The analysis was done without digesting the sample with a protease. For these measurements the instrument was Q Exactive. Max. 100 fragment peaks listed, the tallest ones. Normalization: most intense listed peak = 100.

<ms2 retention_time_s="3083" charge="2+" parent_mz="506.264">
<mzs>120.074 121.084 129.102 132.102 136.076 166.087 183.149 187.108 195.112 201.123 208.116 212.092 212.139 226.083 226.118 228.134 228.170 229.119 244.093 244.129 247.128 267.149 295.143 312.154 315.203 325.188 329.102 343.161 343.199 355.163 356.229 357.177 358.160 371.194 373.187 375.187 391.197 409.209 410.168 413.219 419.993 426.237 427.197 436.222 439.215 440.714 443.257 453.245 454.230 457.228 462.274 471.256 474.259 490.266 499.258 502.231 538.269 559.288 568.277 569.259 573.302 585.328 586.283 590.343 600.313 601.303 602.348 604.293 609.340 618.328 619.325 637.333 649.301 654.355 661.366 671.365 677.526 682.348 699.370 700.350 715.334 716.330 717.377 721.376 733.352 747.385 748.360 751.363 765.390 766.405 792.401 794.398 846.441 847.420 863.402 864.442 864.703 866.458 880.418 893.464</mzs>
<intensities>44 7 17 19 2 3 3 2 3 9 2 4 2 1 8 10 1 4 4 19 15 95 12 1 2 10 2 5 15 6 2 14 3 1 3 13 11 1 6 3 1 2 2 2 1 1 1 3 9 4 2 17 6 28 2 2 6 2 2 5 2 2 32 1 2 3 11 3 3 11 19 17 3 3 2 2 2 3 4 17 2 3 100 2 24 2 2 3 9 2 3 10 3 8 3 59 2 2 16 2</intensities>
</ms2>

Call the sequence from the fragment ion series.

Precursor: m/z 506.264; charge: 2+; neutral mass: 1010.513 Da.

y ions, from the C-terminus, starting at water plus a proton (19.018):
y1 132.102: +113.084 = L/I
y2 247.128: +115.026 = D
y3 375.187: +128.059 = Q
y4 474.259: +99.072 = V
y5 602.348: +128.089 = K
y6 717.377: +115.029 = D
y7 864.442: +147.065 = F
Last y ion to whole peptide (MH+): 147.08 = F

b series, N-terminal residue first, counted from a proton (1.007):
b2 295.143: +294.136 = a gap consistent with F + F
b3 410.168: +115.025 = D
b4 538.269: +128.101 = K
b5 637.333: +99.064 = V
b6 765.390: +128.057 = Q
b7 880.418: +115.028 = D
Subtracting water and the last b ion from MH+: 113.09 = L/I

The matched peptide is FFDKVQDL, calculated mass 1010.507 Da. The mass differences alone cannot distinguish L from I.

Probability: 99%
Labelled peaks: 132.10 = y1, 247.13 = y2, 375.19 = y3, 474.26 = y4, 602.35 = y5, 717.38 = y6, 864.44 = y7, 295.14 = b2, 410.17 = b3, 538.27 = b4, 637.33 = b5, 765.39 = b6, 880.42 = b7, 440.71 = b7^2, 229.12 = y2-18, 357.18 = y3-18, 358.16 = y3-17, 457.23 = y4-17, 585.33 = y5-17, 699.37 = y6-18, 700.35 = y6-17, 846.44 = y7-18, 847.42 = y7-17, 619.33 = b5-18, 747.39 = b6-18, 748.36 = b6-17, 863.40 = b7-17, 267.15 = a2, 609.34 = a5, 228.13 = VQ internal, 228.17 = KV internal, 244.09 = QD internal, 244.13 = DK internal, 343.16 = VQD internal, 343.20 = DKV internal, 356.23 = KVQ internal, 391.20 = FDK internal, 471.26 = DKVQ internal, 490.27 = FDKV internal